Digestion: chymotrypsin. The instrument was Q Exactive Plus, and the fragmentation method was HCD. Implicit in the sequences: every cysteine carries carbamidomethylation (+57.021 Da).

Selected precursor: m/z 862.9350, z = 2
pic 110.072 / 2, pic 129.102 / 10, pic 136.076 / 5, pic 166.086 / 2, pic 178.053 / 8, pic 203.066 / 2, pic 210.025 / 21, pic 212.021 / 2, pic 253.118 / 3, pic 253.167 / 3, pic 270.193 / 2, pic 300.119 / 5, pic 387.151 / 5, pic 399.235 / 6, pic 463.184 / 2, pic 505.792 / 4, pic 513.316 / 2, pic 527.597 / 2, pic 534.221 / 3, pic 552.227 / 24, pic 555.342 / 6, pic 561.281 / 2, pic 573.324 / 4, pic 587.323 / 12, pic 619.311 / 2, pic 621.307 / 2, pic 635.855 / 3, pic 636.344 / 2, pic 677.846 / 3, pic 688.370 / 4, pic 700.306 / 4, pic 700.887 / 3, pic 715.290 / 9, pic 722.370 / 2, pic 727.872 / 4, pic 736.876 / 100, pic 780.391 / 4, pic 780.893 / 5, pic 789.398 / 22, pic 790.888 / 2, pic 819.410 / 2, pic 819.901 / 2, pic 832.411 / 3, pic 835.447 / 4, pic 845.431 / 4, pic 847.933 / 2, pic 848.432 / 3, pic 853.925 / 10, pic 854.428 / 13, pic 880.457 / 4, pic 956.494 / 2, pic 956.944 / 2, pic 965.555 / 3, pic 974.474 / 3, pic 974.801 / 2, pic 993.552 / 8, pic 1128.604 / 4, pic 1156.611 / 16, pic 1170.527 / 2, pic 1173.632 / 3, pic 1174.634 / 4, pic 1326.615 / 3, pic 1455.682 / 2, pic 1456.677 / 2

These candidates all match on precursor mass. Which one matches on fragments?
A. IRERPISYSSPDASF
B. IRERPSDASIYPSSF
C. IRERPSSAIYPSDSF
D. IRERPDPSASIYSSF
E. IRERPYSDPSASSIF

C
The counts of b and y ions that match are 10 for A, 10 for B, 16 for C, 10 for D and 8 for E.

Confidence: confident, 99%
Fragment annotation: 136.08 imm. Y; 166.09 y1+; 203.07 internal SD; 253.12 y2+; 253.17 b2-NH3+; 270.19 b2+; 300.12 internal PSD; 387.15 internal PSDS; 399.24 b3+; 463.18 internal YPSD; 505.79 b9++; 534.22 y5-H2O+; 552.23 y5+; 555.34 b4+; 587.32 b10++; 619.31 internal PSSAIY; 635.86 b11++; 715.29 y6+; 727.87 b13-H2O++; 736.88 b13++; 780.39 b14++; 780.89 b14++ 13C; 853.93 precursor-H2O++; 854.43 precursor-NH3++; 880.46 b8-NH3+; 993.55 b9-NH3+; 1156.61 b10-NH3+; 1170.53 y11+; 1173.63 b10+; 1174.63 b10+ 13C; 1326.62 y12+; 1455.68 y13+; 1456.68 y13+ 13C